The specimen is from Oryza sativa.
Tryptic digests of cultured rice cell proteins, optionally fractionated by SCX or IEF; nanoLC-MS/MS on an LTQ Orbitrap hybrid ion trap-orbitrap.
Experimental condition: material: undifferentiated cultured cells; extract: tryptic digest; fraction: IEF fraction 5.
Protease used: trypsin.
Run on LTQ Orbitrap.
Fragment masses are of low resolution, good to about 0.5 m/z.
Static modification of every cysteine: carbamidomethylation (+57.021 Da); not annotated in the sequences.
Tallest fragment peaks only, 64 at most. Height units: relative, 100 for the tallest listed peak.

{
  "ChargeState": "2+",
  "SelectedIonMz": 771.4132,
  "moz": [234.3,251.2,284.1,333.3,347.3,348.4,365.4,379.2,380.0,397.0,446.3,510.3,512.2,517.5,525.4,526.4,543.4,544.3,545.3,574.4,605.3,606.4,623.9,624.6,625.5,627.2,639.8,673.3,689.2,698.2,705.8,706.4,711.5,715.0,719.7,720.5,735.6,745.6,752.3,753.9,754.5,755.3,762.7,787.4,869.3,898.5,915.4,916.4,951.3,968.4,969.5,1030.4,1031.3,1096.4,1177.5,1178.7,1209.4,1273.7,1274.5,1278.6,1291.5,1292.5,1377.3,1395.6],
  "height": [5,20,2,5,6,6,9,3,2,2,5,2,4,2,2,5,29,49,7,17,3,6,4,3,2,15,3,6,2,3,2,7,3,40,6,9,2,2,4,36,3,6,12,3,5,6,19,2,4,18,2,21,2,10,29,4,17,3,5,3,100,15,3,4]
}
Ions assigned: 251.2 [b2], 333.3 [y3], 347.3 [b3-18], 365.4 [b3], 446.3 [y4], 512.2 [b4], 517.5 [y5], 574.4 [y6], 627.2 [b5], 673.3 [y7], 715.0 [y13^2+], 755.3 [b6], 762.7 [precursor-18^2+], 787.4 [y8], 869.3 [b7], 898.5 [y9-17], 915.4 [y9], 916.4 [y9 13C], 951.3 [b8-17], 968.4 [b8], 969.5 [b8 13C], 1030.4 [y10], 1031.3 [y10 13C], 1096.4 [b10], 1177.5 [y11], 1178.7 [y11 13C], 1209.4 [b11], 1273.7 [y12-18], 1274.5 [y12-17], 1278.6 [b12-18], 1291.5 [y12], 1292.5 [y12 13C], 1395.6 [b13]
What it could be:
  IHNFDQNVGALSVK	confident, 99%
Modifications: none
Chemical formula: C68H108N20O21
Calculated monoisotopic mass: 1540.7998 Da
Taxon: Oryza sativa
Measured neutral mass: 1540.812 Da
Stretches of unproven order: S12-V13